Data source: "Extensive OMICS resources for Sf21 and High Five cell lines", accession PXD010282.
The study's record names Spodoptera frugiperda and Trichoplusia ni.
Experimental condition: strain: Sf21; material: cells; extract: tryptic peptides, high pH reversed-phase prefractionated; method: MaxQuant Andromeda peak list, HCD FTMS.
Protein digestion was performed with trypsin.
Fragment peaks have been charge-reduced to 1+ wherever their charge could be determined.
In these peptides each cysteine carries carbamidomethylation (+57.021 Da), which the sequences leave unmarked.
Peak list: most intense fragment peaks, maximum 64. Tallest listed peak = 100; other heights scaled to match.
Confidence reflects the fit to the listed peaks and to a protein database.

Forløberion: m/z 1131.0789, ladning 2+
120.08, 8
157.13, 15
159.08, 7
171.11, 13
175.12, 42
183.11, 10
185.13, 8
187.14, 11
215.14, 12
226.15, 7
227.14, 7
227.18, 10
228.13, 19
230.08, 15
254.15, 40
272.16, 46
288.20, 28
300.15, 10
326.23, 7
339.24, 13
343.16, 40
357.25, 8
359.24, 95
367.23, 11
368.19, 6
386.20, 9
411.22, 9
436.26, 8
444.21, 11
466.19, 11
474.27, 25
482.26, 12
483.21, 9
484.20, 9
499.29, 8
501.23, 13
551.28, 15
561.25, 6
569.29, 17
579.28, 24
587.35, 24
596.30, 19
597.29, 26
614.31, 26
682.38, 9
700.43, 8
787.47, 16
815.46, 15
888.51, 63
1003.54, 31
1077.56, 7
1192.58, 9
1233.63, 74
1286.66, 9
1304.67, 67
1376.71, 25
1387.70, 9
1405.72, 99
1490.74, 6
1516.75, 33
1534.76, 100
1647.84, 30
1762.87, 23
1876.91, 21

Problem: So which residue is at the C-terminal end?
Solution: R = arginine.

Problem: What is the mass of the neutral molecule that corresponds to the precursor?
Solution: By the relation M = (m/z − 1.00728) × 2, M is 2260.143 Da.

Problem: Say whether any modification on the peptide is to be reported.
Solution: The answer is no.

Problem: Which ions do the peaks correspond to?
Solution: 175.12: y1, 288.20: y2, 359.24: y3, 474.27: y4, 587.35: y5, 700.43: y6, 787.47: y7, 888.51: y8, 1003.54: y9, 1233.63: y11, 1304.67: y12, 1405.72: y13, 1534.76: y14, 1647.84: y15, 1762.87: y16, 1876.91: y17, 171.11: b2, 272.16: b3, 499.29: b5, 614.31: b6, 1286.66: y12-H2O, 1387.70: y13-H2O, 1516.75: y14-H2O, 254.15: b3-H2O, 367.23: b4-H2O, 482.26: b5-NH3, 596.30: b6-H2O, 597.29: b6-NH3, 157.13: internal-AL-CO, 159.08: internal-GT, 185.13: internal-AL, 187.14: internal-TL-CO, 215.14: internal-TL, 227.18: internal-II, 228.13: internal-LN, 230.08: internal-ND, 300.15: internal-IDA, 343.16: internal-LND, 386.20: internal-GTLN, 444.21: internal-TLND

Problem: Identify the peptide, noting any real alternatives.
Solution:
- IGTLNDIETATEDTSIIDALR (99%)